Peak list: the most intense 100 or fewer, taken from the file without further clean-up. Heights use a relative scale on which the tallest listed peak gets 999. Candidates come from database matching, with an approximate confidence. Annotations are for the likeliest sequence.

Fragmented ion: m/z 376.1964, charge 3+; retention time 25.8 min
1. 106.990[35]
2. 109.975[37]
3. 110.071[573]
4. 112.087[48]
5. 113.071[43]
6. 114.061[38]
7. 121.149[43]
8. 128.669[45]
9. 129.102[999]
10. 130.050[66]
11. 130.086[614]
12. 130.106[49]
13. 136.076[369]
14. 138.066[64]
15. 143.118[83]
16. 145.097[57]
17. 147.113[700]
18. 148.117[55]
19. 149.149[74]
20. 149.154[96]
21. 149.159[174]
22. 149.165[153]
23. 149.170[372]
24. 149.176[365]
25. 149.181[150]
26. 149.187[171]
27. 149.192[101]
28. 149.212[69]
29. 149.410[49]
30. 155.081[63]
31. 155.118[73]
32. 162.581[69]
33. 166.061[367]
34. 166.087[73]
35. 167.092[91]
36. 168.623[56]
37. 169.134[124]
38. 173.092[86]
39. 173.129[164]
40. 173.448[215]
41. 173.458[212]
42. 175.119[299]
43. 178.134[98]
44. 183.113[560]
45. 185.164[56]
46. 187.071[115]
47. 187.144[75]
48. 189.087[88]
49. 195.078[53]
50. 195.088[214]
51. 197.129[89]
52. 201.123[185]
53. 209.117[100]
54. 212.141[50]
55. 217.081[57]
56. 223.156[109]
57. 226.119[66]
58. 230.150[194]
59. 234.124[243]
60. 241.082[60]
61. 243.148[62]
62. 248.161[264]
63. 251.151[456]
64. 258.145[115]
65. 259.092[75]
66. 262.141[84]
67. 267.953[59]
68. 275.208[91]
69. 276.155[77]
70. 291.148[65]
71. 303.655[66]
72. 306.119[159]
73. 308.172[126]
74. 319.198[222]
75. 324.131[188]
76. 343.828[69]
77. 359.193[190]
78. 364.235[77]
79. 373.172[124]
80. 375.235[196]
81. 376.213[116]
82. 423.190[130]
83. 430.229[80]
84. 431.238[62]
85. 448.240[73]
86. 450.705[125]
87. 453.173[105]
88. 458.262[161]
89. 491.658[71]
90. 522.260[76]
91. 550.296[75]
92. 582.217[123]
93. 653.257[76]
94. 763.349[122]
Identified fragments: y1 +K = 147.11 | y2 +T = 248.16 | y3 +A = 319.20 | y4 +E = 448.24 | y7 +GEE = 763.35 | y8^2 +H = 450.71 | b3 +IIH = 364.24 | b5 +GE = 550.30 | y1-18 = 129.10 | y1-17 = 130.09 | y2-18 = 230.15 | y4-18 = 430.23 | y7-18^2 = 373.17 | internal-HGE-18 = 306.12 | internal-IHG = 308.17 | internal-HGE = 324.13 | internal-HGEE = 453.17 | imm. H = 110.07 | y1-18+i = 130.11 | y1+i = 148.12
Candidate: IIHGEEEATK (confidence 99%)
PTMs: none; Theoretical neutral mass: 1125.5666 Da; Matched intensity: 35%; Bond coverage: 7 of 9; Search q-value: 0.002; Precursor neutral mass: 1125.567 Da; Order not fixed by the main ion series: G4-E5

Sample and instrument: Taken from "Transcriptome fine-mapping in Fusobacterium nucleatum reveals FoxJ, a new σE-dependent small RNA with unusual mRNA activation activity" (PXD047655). The sample analysed here came from Fusobacterium nucleatum subsp. nucleatum ATCC 23726. The sample: strain: ATCC 23726; material: cells; genome: NZ_CP028109.1. Protease for the digest: trypsin. The spectra come from Orbitrap Fusion, and fragmentation was by HCD.